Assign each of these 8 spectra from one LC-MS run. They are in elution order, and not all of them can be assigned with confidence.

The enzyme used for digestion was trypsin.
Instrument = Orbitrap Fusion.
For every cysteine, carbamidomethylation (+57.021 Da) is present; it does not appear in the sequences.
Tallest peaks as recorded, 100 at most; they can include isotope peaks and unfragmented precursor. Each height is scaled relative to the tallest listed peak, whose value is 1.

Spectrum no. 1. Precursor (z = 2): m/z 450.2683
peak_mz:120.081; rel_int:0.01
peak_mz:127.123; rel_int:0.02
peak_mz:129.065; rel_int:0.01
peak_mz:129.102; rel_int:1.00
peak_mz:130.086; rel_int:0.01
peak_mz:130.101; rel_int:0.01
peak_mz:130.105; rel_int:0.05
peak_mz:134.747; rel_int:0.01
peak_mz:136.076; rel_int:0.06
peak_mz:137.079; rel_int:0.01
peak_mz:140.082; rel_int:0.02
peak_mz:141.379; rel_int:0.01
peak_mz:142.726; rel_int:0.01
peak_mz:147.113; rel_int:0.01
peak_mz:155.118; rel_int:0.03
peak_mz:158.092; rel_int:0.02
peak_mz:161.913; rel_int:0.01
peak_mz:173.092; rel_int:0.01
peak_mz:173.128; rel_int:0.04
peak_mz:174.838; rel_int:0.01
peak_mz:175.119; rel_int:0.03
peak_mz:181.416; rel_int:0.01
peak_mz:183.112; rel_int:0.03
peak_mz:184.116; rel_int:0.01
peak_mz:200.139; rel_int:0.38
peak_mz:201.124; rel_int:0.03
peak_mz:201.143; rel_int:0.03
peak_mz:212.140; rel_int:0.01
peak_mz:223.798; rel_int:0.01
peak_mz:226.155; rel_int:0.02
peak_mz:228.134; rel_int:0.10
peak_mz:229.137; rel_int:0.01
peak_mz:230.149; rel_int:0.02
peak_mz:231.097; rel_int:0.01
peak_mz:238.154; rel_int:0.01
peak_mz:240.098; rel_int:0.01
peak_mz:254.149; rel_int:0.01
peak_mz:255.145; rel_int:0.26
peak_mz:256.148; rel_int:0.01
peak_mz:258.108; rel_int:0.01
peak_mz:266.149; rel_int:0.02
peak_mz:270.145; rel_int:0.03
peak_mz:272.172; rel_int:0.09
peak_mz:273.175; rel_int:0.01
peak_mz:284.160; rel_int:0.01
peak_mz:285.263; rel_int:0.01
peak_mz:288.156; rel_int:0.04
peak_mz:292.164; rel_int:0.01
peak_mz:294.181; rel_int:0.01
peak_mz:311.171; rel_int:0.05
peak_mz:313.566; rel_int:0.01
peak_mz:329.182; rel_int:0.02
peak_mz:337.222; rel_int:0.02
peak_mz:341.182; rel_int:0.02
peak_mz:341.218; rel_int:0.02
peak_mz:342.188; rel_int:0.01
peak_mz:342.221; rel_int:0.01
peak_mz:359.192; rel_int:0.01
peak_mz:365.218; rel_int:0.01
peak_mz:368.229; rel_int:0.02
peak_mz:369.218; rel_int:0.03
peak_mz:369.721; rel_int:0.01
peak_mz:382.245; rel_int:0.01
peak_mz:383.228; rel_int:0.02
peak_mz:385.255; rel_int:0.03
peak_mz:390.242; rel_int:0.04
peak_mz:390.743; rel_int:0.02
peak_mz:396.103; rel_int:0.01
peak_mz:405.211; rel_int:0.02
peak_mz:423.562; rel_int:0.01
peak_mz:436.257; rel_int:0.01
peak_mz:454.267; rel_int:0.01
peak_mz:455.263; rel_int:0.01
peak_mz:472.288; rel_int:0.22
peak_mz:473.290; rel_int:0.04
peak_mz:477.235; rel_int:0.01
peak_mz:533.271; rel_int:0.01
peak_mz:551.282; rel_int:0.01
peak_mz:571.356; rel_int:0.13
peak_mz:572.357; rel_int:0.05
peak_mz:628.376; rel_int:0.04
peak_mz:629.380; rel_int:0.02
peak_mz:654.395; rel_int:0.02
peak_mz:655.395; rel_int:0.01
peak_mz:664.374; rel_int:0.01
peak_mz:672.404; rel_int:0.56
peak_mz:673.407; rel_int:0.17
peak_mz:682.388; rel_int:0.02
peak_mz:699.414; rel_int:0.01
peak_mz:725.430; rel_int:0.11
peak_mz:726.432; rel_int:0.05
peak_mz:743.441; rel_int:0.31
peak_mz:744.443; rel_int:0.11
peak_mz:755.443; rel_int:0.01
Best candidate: NISLLSPR, probability 45% / none of these, probability 55%
Measured neutral mass: 898.522 Da
What each peak is: 175.119 (y1+), 272.172 (y2+), 472.288 (y4+), 672.404 (y6+), 228.134 (b2+), 158.092 (y1-NH3+), 255.145 (y2-NH3+), 455.263 (y4-NH3+), 654.395 (y6-H2O+), 200.139 (a2+), 173.128 (internal IS-CO), 183.112 (internal IS-H2O), 201.124 (internal IS), 184.116 (internal IS-H2O isotope), 201.143 (a2+ isotope), 229.137 (b2+ isotope), 256.148 (y2-NH3+ isotope), 273.175 (y2+ isotope), 473.290 (y4+ isotope), 655.395 (y6-H2O+ isotope), 673.407 (y6+ isotope)

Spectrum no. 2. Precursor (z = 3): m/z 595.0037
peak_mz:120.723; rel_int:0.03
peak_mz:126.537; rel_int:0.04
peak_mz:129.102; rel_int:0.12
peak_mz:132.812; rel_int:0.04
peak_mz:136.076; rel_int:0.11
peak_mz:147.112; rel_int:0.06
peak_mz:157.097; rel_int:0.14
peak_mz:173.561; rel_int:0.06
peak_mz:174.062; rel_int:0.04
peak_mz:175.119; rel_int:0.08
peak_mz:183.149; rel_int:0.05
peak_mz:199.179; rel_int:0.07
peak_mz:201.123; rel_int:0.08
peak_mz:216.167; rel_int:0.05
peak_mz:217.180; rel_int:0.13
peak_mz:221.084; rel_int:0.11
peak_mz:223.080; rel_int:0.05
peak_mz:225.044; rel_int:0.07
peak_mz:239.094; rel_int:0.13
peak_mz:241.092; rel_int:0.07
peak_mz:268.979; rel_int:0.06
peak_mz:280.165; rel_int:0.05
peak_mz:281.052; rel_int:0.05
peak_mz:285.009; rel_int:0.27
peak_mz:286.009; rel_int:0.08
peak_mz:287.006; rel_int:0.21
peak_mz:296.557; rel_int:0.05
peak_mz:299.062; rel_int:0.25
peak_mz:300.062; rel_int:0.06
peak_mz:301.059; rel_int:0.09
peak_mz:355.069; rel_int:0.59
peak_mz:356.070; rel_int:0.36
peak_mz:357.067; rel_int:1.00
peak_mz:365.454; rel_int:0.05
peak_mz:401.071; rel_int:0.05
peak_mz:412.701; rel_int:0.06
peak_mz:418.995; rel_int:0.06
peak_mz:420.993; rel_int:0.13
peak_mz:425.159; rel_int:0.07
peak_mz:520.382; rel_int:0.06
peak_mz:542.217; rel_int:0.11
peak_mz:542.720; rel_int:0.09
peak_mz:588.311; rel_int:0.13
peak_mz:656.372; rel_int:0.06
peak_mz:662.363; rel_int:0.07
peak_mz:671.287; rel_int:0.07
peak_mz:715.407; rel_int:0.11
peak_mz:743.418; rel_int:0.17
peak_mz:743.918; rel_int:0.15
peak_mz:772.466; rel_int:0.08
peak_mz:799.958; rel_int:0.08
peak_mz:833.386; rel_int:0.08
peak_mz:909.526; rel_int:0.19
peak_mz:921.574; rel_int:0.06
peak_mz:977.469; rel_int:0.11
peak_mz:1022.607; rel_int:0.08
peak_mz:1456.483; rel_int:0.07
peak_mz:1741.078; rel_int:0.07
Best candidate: SPLGPTAHIHSGILQVR, probability 90%
Modifications: none
Matched intensity: 15%
Measured neutral mass: 1781.989 Da
What each peak is: 175.119 (y1+), 772.466 (y7+), 909.526 (y8+), 1022.607 (y9+), 743.418 (y14++), 799.958 (y15++), 280.165 (b3-H2O+), 157.097 (a2+), 743.918 (y14++ isotope)

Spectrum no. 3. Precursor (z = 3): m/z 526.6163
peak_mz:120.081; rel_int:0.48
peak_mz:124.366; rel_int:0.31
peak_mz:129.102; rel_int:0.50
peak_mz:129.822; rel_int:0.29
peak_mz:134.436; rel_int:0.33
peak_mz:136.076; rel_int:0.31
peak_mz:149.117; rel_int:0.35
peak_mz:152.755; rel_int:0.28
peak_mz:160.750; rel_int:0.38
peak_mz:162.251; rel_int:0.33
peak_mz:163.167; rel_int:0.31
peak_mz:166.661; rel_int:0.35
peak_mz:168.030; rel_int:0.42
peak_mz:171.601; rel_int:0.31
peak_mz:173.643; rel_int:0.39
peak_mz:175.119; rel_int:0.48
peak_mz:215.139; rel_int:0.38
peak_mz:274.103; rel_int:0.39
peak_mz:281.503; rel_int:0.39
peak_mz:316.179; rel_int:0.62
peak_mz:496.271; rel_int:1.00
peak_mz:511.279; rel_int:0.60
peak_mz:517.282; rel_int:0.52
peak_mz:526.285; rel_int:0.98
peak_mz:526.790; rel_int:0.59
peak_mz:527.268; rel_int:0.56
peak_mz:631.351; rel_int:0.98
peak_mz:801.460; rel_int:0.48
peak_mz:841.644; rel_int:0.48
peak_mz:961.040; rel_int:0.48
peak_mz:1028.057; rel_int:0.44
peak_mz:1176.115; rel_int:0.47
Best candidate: unidentified
Measured neutral mass: 1576.827 Da

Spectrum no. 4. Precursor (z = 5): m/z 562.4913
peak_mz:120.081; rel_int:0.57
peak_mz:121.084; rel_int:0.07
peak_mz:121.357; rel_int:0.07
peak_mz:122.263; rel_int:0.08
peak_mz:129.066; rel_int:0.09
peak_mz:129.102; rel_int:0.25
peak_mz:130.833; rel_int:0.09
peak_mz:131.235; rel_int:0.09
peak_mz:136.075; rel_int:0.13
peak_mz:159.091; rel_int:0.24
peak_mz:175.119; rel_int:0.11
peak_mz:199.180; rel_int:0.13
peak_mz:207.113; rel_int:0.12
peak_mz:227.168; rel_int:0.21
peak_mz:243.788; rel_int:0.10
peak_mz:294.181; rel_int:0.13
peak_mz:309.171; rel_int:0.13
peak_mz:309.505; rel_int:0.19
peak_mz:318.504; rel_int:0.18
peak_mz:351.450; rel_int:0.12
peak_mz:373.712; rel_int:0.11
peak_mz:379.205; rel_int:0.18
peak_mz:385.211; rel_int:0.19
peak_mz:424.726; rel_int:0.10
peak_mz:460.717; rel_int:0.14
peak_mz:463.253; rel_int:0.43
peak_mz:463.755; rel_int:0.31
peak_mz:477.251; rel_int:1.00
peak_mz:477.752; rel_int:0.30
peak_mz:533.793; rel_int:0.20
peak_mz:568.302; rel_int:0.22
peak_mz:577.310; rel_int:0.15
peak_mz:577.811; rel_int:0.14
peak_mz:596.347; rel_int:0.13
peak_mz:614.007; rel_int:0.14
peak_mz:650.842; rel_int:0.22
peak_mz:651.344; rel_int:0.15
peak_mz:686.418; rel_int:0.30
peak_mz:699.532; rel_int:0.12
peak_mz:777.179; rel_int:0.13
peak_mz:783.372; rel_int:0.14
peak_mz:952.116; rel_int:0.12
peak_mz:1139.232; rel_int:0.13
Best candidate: RKPVDGYHISFLITNFHTEQMFK, probability 90%
Modifications: none
Matched intensity: 53%
Measured neutral mass: 2807.420 Da
What each peak is: 294.181 (y2+), 783.372 (y6+), 460.717 (y7++), 596.347 (b5+), 477.251 (b8++), 318.504 (b8+++), 533.793 (b9++), 577.310 (b10++), 385.211 (b10+++), 650.842 (b11++), 129.102 (y1-H2O+), 568.302 (b10-H2O++), 120.081 (immonium F), 136.075 (immonium Y), 121.084 (immonium F isotope), 477.752 (b8++ isotope), 577.811 (b10++ isotope), 651.344 (b11++ isotope)

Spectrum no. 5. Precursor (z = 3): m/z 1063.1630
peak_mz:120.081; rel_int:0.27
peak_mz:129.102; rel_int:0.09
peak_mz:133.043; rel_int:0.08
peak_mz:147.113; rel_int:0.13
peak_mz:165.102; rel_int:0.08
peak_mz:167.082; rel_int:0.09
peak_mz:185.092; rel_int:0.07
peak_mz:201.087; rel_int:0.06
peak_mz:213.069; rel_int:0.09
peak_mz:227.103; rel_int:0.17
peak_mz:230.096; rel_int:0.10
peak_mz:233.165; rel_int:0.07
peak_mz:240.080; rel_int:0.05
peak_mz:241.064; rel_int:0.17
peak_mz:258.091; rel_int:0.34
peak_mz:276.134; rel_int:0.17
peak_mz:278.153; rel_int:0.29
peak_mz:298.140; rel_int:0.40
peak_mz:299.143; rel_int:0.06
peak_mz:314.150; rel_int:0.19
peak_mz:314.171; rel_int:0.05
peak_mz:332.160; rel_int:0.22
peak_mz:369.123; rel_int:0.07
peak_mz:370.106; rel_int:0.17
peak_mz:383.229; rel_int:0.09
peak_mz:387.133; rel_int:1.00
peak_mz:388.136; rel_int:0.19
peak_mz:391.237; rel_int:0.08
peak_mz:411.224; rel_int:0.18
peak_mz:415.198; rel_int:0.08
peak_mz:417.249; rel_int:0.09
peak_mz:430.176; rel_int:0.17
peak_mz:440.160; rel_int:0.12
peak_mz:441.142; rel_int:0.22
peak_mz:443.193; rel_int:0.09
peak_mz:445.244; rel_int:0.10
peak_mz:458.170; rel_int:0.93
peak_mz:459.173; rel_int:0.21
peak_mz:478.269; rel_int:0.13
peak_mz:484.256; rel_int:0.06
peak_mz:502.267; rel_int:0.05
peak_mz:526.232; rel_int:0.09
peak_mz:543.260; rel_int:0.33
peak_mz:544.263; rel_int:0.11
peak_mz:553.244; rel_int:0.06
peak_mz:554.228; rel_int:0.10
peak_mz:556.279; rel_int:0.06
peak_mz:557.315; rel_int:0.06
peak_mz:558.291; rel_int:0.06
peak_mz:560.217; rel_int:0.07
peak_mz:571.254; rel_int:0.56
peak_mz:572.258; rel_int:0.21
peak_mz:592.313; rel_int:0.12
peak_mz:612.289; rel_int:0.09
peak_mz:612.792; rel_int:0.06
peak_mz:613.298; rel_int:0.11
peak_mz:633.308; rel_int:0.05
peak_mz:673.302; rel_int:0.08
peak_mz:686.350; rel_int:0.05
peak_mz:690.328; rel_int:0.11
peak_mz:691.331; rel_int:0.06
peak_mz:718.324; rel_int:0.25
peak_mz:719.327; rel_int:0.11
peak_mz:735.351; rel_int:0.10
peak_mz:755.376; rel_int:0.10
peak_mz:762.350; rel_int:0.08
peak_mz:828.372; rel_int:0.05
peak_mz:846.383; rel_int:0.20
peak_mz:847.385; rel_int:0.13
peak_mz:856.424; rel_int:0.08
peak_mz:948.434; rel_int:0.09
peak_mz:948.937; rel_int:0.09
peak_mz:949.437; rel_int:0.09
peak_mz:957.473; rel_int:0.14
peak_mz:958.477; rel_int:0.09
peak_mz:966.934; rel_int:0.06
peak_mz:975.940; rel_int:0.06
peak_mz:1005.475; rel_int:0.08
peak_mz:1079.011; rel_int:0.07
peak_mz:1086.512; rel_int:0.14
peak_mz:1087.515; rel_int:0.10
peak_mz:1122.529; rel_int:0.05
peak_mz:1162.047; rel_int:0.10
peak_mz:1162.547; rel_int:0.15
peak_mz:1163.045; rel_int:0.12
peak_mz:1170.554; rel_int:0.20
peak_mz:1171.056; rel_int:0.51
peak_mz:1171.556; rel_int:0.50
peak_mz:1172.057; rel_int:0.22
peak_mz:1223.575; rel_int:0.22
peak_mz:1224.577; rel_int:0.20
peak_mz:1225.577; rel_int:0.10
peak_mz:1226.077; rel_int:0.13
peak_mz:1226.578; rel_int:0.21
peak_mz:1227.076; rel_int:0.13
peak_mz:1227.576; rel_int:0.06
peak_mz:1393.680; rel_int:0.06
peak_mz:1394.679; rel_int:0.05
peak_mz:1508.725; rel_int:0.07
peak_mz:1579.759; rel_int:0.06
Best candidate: not identified
Measured neutral mass: 3186.467 Da

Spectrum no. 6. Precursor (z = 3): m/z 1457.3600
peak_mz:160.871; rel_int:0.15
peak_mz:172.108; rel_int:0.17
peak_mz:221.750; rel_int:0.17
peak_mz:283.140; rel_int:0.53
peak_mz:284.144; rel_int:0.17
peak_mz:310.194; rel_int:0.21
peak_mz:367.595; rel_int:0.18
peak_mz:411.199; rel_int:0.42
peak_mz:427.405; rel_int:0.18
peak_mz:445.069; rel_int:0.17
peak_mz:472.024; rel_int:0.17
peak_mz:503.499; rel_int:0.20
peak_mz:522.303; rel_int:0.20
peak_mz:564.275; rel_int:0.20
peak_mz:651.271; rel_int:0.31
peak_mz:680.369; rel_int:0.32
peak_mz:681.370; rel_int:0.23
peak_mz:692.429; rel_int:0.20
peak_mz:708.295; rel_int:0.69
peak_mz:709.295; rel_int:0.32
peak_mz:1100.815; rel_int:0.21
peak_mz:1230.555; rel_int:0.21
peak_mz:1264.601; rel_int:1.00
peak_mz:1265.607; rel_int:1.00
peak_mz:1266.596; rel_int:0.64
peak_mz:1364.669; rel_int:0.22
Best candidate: none found
Measured neutral mass: 4369.058 Da

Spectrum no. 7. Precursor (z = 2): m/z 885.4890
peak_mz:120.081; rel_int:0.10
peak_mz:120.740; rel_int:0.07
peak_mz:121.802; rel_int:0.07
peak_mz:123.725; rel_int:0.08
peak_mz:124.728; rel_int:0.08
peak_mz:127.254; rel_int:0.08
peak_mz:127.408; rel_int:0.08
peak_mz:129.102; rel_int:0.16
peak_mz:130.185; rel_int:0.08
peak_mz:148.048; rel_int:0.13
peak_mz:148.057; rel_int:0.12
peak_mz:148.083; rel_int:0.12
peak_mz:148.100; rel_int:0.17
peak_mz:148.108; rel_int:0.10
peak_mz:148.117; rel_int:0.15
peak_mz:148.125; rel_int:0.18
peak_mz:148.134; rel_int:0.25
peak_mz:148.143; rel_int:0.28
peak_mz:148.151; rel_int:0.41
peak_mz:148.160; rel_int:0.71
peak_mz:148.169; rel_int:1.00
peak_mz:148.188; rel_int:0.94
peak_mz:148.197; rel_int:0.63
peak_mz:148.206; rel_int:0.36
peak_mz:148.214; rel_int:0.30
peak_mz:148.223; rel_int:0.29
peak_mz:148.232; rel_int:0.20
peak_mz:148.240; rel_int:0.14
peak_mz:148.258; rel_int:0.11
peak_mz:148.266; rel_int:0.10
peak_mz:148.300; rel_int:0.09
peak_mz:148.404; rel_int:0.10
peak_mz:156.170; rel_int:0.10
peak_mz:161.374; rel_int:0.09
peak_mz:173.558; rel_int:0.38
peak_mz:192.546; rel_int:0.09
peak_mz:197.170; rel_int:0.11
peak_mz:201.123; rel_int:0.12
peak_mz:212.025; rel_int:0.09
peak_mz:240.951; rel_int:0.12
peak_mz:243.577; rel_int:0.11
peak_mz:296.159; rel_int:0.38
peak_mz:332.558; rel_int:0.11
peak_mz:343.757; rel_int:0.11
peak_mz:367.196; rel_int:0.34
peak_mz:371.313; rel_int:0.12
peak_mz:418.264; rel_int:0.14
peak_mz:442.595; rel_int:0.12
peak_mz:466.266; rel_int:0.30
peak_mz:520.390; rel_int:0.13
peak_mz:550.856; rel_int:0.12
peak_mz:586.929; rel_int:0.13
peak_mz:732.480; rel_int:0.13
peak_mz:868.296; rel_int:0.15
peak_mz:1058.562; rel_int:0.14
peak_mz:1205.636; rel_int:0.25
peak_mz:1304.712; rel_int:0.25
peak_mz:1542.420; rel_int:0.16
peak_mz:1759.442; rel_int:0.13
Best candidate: (-17.03)-QIAAVVFSTLAFIHNR, probability 55% / none of these, probability 45%
Measured neutral mass: 1768.963 Da
What each peak is: 1058.562 (y9+), 1205.636 (y10+), 1304.712 (y11+), 296.159 (b3+), 367.196 (b4+), 466.266 (b5+), 120.081 (immonium F)

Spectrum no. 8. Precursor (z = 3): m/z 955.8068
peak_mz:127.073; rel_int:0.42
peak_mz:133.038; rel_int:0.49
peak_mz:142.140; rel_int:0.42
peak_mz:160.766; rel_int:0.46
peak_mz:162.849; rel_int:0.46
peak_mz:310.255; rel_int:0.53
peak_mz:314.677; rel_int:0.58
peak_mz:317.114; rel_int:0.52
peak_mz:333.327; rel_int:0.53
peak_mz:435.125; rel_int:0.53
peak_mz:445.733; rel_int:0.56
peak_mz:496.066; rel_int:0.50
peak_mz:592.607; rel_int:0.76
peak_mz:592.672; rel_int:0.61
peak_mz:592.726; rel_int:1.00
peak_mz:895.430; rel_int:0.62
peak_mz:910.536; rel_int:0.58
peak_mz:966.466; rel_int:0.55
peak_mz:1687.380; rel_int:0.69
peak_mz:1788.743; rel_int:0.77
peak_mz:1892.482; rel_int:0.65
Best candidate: no peptide assigned
Measured neutral mass: 2864.399 Da